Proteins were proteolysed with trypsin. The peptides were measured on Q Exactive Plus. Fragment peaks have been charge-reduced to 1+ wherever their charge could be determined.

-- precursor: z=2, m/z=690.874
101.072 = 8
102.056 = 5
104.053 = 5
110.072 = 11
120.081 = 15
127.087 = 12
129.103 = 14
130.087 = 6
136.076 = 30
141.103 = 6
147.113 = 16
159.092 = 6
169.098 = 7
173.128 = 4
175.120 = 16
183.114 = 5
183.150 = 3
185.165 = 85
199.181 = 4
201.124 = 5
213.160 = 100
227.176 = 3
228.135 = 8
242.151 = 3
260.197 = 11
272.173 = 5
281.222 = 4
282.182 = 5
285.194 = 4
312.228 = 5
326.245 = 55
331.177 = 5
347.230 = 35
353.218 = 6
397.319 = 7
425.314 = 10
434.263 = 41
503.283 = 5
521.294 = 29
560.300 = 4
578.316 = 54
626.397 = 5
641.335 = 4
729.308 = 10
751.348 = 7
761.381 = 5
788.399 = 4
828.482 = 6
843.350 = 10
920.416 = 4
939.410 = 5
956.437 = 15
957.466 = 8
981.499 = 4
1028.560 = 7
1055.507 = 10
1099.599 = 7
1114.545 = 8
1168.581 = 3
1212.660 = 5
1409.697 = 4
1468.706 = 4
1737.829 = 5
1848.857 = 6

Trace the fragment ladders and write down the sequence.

With a charge of 2+, the precursor at m/z 690.874 amounts to 1379.733 Da as a neutral molecule.

From a start of water plus a proton (19.018), the y ions read from the C-terminal end:
y1 147.113: +128.095 = K
y2 260.197: +113.084 = L/I
y3 347.230: +87.033 = S
y4 434.263: +87.033 = S
y5 521.294: +87.031 = S
y6 578.316: +57.022 = G
y7 729.308: +150.992 = C(+47.98)
y8 843.350: +114.042 = N
y9 956.437: +113.087 = L/I
y10 1055.507: +99.070 = V
y11 1168.581: +113.074 = L/I
Going from the last y ion to the whole peptide (MH+): 212.16 = tentatively L/I + V, order unknown

Starting from a proton (1.007), the b series reads from the N-terminus:
b2 213.160: +212.153 = tentatively L/I + V, order unknown
b3 326.245: +113.085 = L/I
b4 425.314: +99.069 = V

So far the sequence reads {212.153}LVLNC[Trioxidation]GSSSLK, with masses in place of the unread parts. Leu and Ile weigh the same, so both are written L.

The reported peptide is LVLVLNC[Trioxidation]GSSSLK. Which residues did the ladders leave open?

LV accounts for the 212.153 gap (calc. 212.152).
The whole peptide comes to 1379.733 Da, against 1379.733 measured.

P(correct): 90%
Assignments: {"y1-H2O": 129.103, "y1-NH3": 130.087, "y1": 147.113, "internal-SL-CO": 173.128, "internal-SL-H2O": 183.114, "a2": 185.165, "internal-SL": 201.124, "b2": 213.160, "internal-LN": 228.135, "y2": 260.197, "internal-VLV": 312.228, "b3": 326.245, "y3": 347.230, "a4": 397.319, "b4": 425.314, "y4": 434.263, "y5-H2O": 503.283, "y5": 521.294, "y6-H2O": 560.300, "y6": 578.316, "y7": 729.308, "y8": 843.350, "y9-NH3": 939.410, "y9": 956.437, "y10": 1055.507, "y11": 1168.581}